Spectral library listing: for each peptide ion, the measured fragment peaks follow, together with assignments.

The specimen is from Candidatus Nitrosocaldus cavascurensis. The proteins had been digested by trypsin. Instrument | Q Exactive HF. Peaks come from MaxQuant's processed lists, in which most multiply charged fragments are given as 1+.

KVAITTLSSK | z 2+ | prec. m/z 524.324
(84.0812, 662)(imm K-NH3) (86.0968, 133)(imm L/I) (101.1076, 118)(a1) (102.0915, 29) (129.1023, 999)(y1-H2O) (147.1125, 69)(y1)
(155.1175, 32) (158.9640, 94) (175.1188, 39) (183.1491, 130) (187.1441, 122)(int(IT-CO)) (210.1598, 45)(b2-H2O)
(210.6537, 38) (211.1440, 40)(b2-NH3) (215.1389, 34)(int(IT)) (228.1702, 58)(b2) (234.1446, 73)(y2) (299.2069, 35)(b3)
(301.0591, 37) (302.0552, 82) (321.1765, 112)(y3) (369.2126, 34) (374.8521, 29) (384.2968, 29)
(392.8620, 31) (434.2601, 41)(y4) (502.2482, 37) (505.7912, 87) (535.3080, 60)(y5) (636.3553, 234)(y6)
(640.1768, 31) (749.4390, 159)(y7) (802.4638, 57)(y8-H2O) (820.4768, 792)(y8) (832.3858, 40) (919.5450, 342)(y9)
(933.3740, 32) (983.4334, 42) (1030.6138, 110) (1047.6392, 518)(prec)
Assignment confidence: firm

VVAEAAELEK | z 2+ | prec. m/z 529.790
(74.0605, 104) (84.0812, 80)(imm K-NH3) (86.0968, 206)(imm L/I) (129.1022, 139)(y1-H2O) (141.0657, 75) (147.1126, 85)(y1)
(169.0606, 102) (171.1126, 138)(int(VA)) (171.1490, 999)(a2) (173.0919, 66)(int(AE-CO)) (186.0872, 377) (195.1127, 89)
(199.1077, 66) (199.1440, 454)(b2) (201.0870, 98)(int(AE)) (201.1233, 68) (240.1340, 97) (272.1239, 96)(int(AEA))
(389.2388, 125)(y3) (472.2029, 84) (518.2808, 94)(y4) (541.2705, 103) (589.3184, 74)(y5) (590.3249, 203)
(617.3357, 96) (660.3565, 407)(y6) (718.3827, 150) (741.3871, 149) (758.4145, 560) (789.3976, 190)(y7)
(845.4444, 155) (860.4343, 951)(y8) (896.4568, 137) (908.4572, 78) (959.5014, 92)(y9) (995.4498, 82)
(1103.5540, 77) (1136.6128, 123) (1200.6097, 262) (1301.6561, 80)
Assignment confidence: firm

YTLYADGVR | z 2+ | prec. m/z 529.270
(74.0606, 89)(imm T) (84.0448, 66) (86.0969, 705)(imm L/I) (101.0712, 135) (102.0553, 89) (110.0714, 78)
(120.0809, 214) (129.0658, 88) (129.1022, 134) (136.0757, 982)(imm Y) (147.1125, 69) (175.1189, 210)(y1)
(187.1441, 140)(int(TL-CO)) (192.1019, 403) (215.1389, 66)(int(TL)) (226.1187, 92) (235.1075, 64)(int(YA)) (237.1233, 448)(a2)
(247.1076, 377)(b2-H2O) (249.1228, 61) (249.1596, 136)(int(LY-CO)) (263.0697, 76) (265.1181, 309)(b2) (270.1441, 76)
(277.1546, 67)(int(LY)) (331.2084, 558)(y3) (360.1909, 213)(b3-H2O) (362.1374, 60) (446.2360, 102)(y4) (517.2723, 573)(y5)
(567.2772, 54) (667.3616, 76) (680.3353, 940)(y6) (780.4452, 96) (793.4189, 999)(y7) (894.4674, 338)(y8)
(980.5017, 70) (1090.5706, 62) (1205.6160, 107) (1223.6252, 96)
Assignment confidence: firm

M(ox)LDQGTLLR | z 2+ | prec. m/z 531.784
(74.0606, 280)(imm T) (84.0813, 71) (86.0969, 206)(imm L/I) (114.0552, 34) (120.0809, 45) (129.1023, 101)
(130.0323, 47) (141.1024, 46) (143.1180, 83) (156.0655, 70) (169.1336, 311) (171.1128, 42)
(175.1191, 219)(y1) (187.0605, 35) (197.1285, 79)(b2-CH4SO) (233.1319, 793)(a2) (239.1028, 57) (261.1267, 240)(b2)
(272.1717, 85) (284.1240, 55) (288.2029, 112)(y2) (294.1445, 33) (304.1610, 92) (312.1553, 78)(b3-CH4SO)
(376.1534, 130)(b3) (393.1803, 35) (401.2878, 116)(y3) (502.3349, 86)(y4) (559.3559, 470)(y5) (670.3879, 158)(y6-NH3)
(687.4146, 587)(y6) (784.4329, 35)(y7-H2O) (785.4145, 83)(y7-NH3) (802.4417, 999)(y7) (812.4239, 32) (915.5257, 167)(y8)
(925.5099, 558) (981.5383, 65) (998.5632, 183) (1045.5371, 59)
Assignment confidence: firm

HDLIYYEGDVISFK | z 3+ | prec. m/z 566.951
(120.0811, 22)(imm F) (129.1025, 24)(y1-H2O) (136.0757, 369)(imm Y) (147.1131, 35)(y1) (158.9640, 999) (171.1132, 22)
(175.1192, 29) (200.1393, 54) (215.1394, 17) (228.1349, 25) (253.0928, 44)(b2) (265.1186, 20)(int(YE-CO))
(272.1244, 16)(int(GDV)) (293.1131, 22)(int(YE)) (294.1812, 22)(y2) (348.1668, 20)(b3-H2O) (355.1613, 20) (366.1776, 44)(b3)
(381.2126, 68)(y3) (417.6990, 23) (434.8566, 16) (448.8211, 19) (451.2655, 22)(a4) (452.8592, 16)
(479.2603, 118)(b4) (494.2983, 37)(y4) (593.3652, 36)(y5) (614.3300, 39)(a5) (642.3243, 133)(b5) (765.4133, 125)(y7)
(790.3760, 24) (805.3867, 36)(b6) (834.3923, 50) (876.4498, 27)(y8-H2O) (893.4549, 25) (894.4509, 56)(y8)
(904.3958, 19) (905.3986, 74) (1028.4751, 23) (1057.5200, 17)(y9)
Assignment confidence: firm